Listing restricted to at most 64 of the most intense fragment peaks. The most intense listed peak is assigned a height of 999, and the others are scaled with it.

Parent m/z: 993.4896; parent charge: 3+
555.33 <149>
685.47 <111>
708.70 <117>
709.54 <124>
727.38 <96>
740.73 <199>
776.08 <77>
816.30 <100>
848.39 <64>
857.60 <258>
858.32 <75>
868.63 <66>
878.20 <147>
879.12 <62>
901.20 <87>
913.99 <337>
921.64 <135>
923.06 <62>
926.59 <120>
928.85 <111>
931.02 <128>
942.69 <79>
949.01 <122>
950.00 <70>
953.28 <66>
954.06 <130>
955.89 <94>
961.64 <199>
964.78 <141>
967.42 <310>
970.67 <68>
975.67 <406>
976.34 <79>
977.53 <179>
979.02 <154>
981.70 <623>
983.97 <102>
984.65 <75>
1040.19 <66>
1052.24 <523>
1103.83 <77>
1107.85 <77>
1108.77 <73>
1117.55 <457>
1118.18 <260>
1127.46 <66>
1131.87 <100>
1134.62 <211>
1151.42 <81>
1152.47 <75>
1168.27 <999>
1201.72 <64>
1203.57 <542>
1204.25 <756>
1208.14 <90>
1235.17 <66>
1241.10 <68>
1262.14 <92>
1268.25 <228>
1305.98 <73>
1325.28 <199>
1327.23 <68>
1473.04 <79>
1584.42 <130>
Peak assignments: b5-H2O at 555.33; y6 at 685.47; b7-H2O at 727.38; y13 2+ at 740.73; y14 2+ at 776.08; y15 2+ at 857.60; b8-H2O at 858.32; y16 2+ at 913.99; y24 3+ at 921.64; b18 2+ at 1040.19; y18 2+ at 1052.24; y19 2+ at 1117.55; b10-H2O at 1134.62; y20 2+ at 1168.27; y11 at 1201.72; y21 2+ at 1203.57; y22 2+ at 1268.25; y23 2+ at 1325.28
Peptide call: ESINEATMLYLYAYDMLGSKPENLGR - 0.90
Formula: C131H204N32O43S2
Theoretical neutral mass: 2977.4201 Da
Precursor error: +9.0 ppm
Order not shown by the fragments: E1-S2, L9-Y10, Y14-D15, M16-G18, S19-K20, P21-R26

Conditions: The study covers Bathymodiolus thermophilus and Bathymodiolus azoricus. Sample details: material: gill tissue. Cleavage enzyme: trypsin. Fragment tolerance: 0.5 m/z.